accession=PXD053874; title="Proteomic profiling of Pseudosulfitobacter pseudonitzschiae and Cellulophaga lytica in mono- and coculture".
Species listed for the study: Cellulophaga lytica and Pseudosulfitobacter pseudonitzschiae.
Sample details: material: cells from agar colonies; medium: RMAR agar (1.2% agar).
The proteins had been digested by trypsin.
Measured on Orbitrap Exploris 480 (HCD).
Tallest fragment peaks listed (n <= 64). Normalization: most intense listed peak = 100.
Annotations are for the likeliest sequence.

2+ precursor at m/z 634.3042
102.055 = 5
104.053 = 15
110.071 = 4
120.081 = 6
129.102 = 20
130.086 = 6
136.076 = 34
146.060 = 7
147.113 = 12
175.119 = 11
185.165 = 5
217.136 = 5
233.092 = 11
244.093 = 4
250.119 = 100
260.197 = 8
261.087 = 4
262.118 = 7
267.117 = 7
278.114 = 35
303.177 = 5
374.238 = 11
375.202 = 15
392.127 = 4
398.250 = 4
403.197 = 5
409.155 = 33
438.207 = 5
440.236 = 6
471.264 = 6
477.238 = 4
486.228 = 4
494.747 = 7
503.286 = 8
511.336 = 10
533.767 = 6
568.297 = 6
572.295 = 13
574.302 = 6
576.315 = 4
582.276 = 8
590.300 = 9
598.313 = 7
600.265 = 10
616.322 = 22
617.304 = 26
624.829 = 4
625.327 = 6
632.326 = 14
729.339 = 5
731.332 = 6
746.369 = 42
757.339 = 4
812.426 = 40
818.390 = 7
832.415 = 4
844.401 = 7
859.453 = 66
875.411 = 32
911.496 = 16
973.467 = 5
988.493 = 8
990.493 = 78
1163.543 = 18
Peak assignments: 147.113 (y1), 260.197 (y2), 374.238 (y3), 503.286 (y4), 632.326 (y5), 746.369 (y6), 859.453 (y7), 990.493 (y8), 278.114 (b2), 409.155 (b3), 129.102 (y1-H2O), 130.086 (y1-NH3), 729.339 (y6-NH3), 973.467 (y8-NH3), 261.087 (b2-NH3), 392.127 (b3-NH3), 250.119 (a2), 244.093 (NE internal), 102.055 (Imm-E), 104.053 (Imm-M), 136.076 (Imm-Y)
Ranking:
1. NYMLNEENIK, very high, 99%
Mods: none | Molecular formula: C54H86N14O19S | Theoretical neutral mass: 1266.5914 Da | Mass error: +1.9 ppm | Order not shown by the fragments: N1-Y2